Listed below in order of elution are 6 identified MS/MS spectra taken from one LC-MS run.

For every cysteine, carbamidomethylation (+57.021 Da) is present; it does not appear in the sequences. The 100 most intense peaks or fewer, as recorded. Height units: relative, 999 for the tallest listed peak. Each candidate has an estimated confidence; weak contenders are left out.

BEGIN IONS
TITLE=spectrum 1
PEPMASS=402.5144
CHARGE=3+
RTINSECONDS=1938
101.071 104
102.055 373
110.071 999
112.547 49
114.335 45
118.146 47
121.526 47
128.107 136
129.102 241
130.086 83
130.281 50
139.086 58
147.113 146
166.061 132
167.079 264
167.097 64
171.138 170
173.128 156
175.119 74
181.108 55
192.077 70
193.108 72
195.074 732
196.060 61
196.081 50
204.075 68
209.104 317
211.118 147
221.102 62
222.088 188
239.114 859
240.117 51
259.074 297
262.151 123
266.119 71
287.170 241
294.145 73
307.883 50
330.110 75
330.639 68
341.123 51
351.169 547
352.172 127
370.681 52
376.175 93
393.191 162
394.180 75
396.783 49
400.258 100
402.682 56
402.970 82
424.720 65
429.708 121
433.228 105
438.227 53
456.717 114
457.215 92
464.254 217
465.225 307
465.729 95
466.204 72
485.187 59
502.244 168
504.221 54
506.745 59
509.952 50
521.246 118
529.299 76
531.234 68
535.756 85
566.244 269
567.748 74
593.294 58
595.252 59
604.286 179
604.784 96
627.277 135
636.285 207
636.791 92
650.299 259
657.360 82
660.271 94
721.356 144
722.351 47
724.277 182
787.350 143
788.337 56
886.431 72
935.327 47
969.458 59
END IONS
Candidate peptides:
* EM[+15.9949]AHQELGM[+15.9949]K | near certain, 99%
Explained peaks: 110.071 is imm. H | 351.169 is y3+ | 102.055 is a1+ | 465.225 is y8++ | 259.074 is b2-H2O+ | 287.170 is y3-CH4SO+ | 129.102 is y1-H2O+ | 464.254 is y4+ | 724.277 is b6-H2O+ | 147.113 is y1+ | 721.356 is y6+ | 352.172 is y3+ 13C | 429.708 is y7++ | 456.717 is y8-NH3++ | 433.228 is y8-CH4SO++ | 101.071 is imm. Q | 400.258 is y4-CH4SO+ | 465.729 is y8++ 13C | 457.215 is y8-NH3++ 13C | 130.086 is y1-NH3+ | 529.299 is y5-CH4SO+ | 330.110 is b3-H2O+ | 294.145 is y2+ | 466.204 is internal-AHQE | 485.187 is b4+ | 593.294 is y5+

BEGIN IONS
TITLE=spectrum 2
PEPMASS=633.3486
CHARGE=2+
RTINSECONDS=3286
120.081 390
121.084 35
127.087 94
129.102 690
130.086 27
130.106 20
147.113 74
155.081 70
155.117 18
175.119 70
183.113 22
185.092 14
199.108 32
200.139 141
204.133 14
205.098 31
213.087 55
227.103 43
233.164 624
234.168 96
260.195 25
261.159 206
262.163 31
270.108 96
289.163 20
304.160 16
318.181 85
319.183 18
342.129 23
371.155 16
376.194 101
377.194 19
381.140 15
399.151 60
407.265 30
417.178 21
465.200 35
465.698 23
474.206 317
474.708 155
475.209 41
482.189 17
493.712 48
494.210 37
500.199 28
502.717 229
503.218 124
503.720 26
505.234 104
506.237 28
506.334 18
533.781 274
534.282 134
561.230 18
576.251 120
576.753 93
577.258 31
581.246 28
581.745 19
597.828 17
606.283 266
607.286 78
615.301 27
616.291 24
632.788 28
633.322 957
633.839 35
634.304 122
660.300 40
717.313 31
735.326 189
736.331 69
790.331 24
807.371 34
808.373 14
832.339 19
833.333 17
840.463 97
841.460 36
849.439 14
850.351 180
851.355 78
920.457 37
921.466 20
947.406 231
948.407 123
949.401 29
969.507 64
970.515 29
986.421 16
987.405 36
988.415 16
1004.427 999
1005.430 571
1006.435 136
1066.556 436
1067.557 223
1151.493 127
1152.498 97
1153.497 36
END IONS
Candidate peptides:
* AKPEGNYVFIK | near certain, 99%
Explained peaks: 129.102 is y1-H2O+ | 1066.556 is y9+ | 120.081 is imm. F | 533.781 is y9++ | 1067.557 is y9+ 13C | 200.139 is b2+ | 534.282 is y9++ 13C | 840.463 is y7+ | 147.113 is y1+ | 969.507 is y8+ | 660.300 is internal-PEGNYV | 841.460 is y7+ 13C | 121.084 is imm. F 13C | 407.265 is y3+ | 970.515 is y8+ 13C | 130.086 is y1-NH3+ | 260.195 is y2+ | 183.113 is b2-NH3+ | 130.106 is y1-H2O+ 13C | 561.230 is internal-PEGNY | 506.334 is y4+ | 597.828 is y10++
Likely co-fragmented peptide: IFGPDETESNR, 2+, precursor 632.79. Ions: 175.119 is y1+ | 261.159 is b2+ | 289.163 is y2+ | 318.181 is b3+ | 376.194 is y3+ | 505.234 is y4+ | 606.283 is y5+ | 735.326 is y6+ | 850.351 is y7+ | 947.406 is y8+ | 1004.427 is y9+ | 1151.493 is y10+

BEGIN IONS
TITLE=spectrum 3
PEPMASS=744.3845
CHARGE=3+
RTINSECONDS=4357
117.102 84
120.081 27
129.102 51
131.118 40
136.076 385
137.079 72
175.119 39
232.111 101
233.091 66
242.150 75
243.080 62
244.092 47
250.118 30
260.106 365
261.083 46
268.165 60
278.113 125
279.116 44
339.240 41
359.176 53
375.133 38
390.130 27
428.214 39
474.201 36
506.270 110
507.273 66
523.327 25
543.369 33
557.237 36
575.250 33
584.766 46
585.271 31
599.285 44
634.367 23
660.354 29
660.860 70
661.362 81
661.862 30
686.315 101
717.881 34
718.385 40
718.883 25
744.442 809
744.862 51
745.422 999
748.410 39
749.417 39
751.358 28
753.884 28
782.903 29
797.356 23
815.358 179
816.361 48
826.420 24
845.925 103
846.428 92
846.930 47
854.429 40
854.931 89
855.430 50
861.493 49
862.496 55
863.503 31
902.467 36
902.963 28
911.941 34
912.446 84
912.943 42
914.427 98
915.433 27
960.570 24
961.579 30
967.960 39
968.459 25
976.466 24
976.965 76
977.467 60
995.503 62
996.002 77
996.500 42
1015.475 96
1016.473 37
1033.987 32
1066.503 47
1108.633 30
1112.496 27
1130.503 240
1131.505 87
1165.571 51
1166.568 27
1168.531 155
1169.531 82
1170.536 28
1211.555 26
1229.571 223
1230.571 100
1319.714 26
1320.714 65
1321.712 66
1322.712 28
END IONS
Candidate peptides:
* LQGELPSPLKPPSGCHFNPR | very likely, 90%
Explained peaks: 1168.531 is y10+ | 845.925 is y15++ | 846.428 is y15++ 13C | 1169.531 is y10+ 13C | 996.002 is y18++ 13C | 242.150 is b2+ | 995.503 is y18++ | 846.930 is y15++ 13C2 | 584.766 is y10++ | 996.500 is y18++ 13C2 | 428.214 is b4+ | 175.119 is y1+ | 902.467 is y16++ | 585.271 is y10++ 13C | 753.884 is y13++ | 1170.536 is y10+ 13C2 | 902.963 is y16++ 13C | 120.081 is imm. F
Likely co-fragmented peptide: VCVDTVESGFM[+15.9949]TK, 2+, precursor 744.84. Ions: 260.106 is b2+ | 359.176 is b3+ | 474.201 is b4+ | 575.250 is b5+ | 599.285 is y5+ | 686.315 is y6+ | 815.358 is y7+ | 914.427 is y8+ | 1015.475 is y9+ | 1130.503 is y10+ | 1229.571 is y11+

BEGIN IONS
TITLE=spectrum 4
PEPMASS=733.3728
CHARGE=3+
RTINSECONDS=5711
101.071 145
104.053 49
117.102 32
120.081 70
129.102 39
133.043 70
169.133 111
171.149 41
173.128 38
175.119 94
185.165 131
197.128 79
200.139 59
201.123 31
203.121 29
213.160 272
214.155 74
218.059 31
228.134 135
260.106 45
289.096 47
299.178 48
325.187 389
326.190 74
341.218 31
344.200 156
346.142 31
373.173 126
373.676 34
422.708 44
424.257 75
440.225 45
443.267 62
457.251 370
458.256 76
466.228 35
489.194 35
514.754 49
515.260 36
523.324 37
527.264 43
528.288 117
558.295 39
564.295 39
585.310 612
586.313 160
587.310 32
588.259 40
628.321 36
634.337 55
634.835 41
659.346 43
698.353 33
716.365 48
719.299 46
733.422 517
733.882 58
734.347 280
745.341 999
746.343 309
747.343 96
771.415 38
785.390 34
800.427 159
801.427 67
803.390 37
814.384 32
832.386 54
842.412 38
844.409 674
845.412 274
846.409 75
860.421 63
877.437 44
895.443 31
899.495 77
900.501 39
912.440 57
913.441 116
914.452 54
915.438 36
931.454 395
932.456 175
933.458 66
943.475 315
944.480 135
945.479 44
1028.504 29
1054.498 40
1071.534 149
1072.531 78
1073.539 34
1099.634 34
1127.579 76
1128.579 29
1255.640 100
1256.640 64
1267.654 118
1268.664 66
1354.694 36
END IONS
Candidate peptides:
* VLMVDTGSGAPVQVVCGAPNAR | near certain, 99%
Explained peaks: 745.341 is y7+ | 844.409 is y8+ | 585.310 is y6+ | 931.454 is b10+ | 325.187 is internal-PVQ | 457.251 is y4+ | 943.475 is y9+ | 746.343 is y7+ 13C | 845.412 is y8+ 13C | 213.160 is b2+ | 932.456 is b10+ 13C | 586.313 is y6+ 13C | 344.200 is b3+ | 1071.534 is y10+ | 101.071 is imm. Q | 228.134 is internal-VQ | 944.480 is y9+ 13C | 185.165 is a2+ | 373.173 is y7++ | 1267.654 is y12+ | 528.288 is y5+ | 913.441 is b10-H2O+ | 169.133 is internal-PV-CO | 1255.640 is b13+ | 747.343 is y7+ 13C2 | 175.119 is y1+ | 197.128 is internal-PV | 1072.531 is y10+ 13C | 1127.579 is b12+ | 458.256 is y4+ 13C | 846.409 is y8+ 13C2 | 424.257 is internal-PVQV | 326.190 is internal-PVQ 13C | 133.043 is imm. C(cam) | 933.458 is b10+ 13C2 | 1268.664 is y12+ 13C | 1256.640 is b13+ 13C | 860.421 is b9+ | 443.267 is b4+ | 200.139 is internal-VQ-CO | 634.337 is y12++ | 914.452 is b10-H2O+ 13C | 104.053 is imm. M | 716.365 is b7+ | 289.096 is internal-CGA | 260.106 is internal-VC | 440.225 is y4-NH3+ | 945.479 is y9+ 13C2 | 422.708 is y8++ | 659.346 is b6+ | 634.835 is y12++ 13C | 1054.498 is y10-NH3+ | 558.295 is b5+ | 842.412 is b9-H2O+ | 803.390 is b8+ | 523.324 is internal-PVQVV | 1354.694 is b14+ | 373.676 is y7++ 13C | 785.390 is b8-H2O+ | 1073.539 is y10+ 13C2 | 698.353 is y14++ | 346.142 is internal-MVD | 218.059 is internal-CG | 1028.504 is b11+ | 1128.579 is b12+ 13C

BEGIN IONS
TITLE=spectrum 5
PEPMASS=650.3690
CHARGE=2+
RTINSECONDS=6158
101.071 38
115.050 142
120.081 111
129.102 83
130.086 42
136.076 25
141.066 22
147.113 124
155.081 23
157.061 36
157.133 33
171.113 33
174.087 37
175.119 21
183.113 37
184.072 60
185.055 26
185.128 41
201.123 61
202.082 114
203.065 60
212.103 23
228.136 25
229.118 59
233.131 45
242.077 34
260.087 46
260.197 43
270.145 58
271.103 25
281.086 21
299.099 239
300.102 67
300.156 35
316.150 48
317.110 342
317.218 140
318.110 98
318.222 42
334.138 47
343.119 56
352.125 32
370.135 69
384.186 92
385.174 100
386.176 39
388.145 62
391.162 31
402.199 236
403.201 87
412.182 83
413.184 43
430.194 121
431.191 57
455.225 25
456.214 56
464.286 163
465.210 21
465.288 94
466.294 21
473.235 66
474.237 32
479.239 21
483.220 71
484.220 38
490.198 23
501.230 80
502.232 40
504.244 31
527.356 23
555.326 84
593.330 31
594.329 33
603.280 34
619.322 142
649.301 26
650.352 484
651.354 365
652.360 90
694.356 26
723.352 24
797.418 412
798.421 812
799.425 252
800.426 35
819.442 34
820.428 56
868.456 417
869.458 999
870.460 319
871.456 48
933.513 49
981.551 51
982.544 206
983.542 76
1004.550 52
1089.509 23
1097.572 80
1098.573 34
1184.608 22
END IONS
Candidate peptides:
* M[+15.9949]IDNIVAPLIGK | very likely, 90%
Explained peaks: 317.218 is y3+ | 147.113 is y1+ | 129.102 is y1-H2O+ | 233.131 is a2+ | 318.222 is y3+ 13C | 130.086 is y1-NH3+ | 603.280 is b5+ | 527.356 is y5+ | 490.198 is b4+
Likely co-fragmented peptide: GGSDLAFGEFGLK, 2+, precursor 649.32. Ions: 115.050 is b2+ | 202.082 is b3+ | 260.197 is y2+ | 317.110 is b4+ | 430.194 is b5+ | 464.286 is y4+ | 501.230 is b6+ | 593.330 is y5+ | 650.352 is y6+ | 797.418 is y7+ | 868.456 is y8+

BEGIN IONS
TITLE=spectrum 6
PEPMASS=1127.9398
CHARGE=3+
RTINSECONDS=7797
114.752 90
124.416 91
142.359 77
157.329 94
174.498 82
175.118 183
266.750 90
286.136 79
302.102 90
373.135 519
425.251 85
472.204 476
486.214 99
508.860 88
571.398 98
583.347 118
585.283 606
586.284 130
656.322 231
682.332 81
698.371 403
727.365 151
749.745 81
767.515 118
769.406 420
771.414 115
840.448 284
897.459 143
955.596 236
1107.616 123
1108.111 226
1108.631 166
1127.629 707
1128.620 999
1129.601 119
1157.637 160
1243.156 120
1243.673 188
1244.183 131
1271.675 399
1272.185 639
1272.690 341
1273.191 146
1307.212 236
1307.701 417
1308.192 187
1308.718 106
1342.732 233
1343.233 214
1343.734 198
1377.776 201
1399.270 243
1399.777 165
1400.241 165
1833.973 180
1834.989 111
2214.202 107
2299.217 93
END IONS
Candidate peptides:
* DADAVLLAAGGDVPAIVAEAGQHIGDSTPVALLVR | very likely, 90%
Explained peaks: 1272.185 is y26++ 13C | 585.283 is b6+ | 373.135 is b4+ | 472.204 is b5+ | 769.406 is b8+ | 698.371 is b7+ | 1271.675 is y26++ | 1272.690 is y26++ 13C2 | 840.448 is b9+ | 1399.270 is y29++ | 1307.212 is y27++ | 955.596 is y9+ | 1342.732 is y28++ | 1108.111 is y22++ 13C | 1343.233 is y28++ 13C | 1377.776 is y13+ | 1343.734 is y28++ 13C2 | 175.118 is y1+ | 1833.973 is y18+ | 1399.777 is y29++ 13C | 1273.191 is y26++ 13C3 | 897.459 is b10+ | 586.284 is b6+ 13C | 1107.616 is y22++ | 1243.156 is y25++ | 767.515 is y7+ | 1834.989 is y18+ 13C | 2214.202 is y22+ | 571.398 is y5+ | 302.102 is b3+

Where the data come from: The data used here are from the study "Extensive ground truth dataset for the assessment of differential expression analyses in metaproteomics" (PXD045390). Cleaved with trypsin. The spectra come from Orbitrap Exploris 480, and fragmentation was by HCD.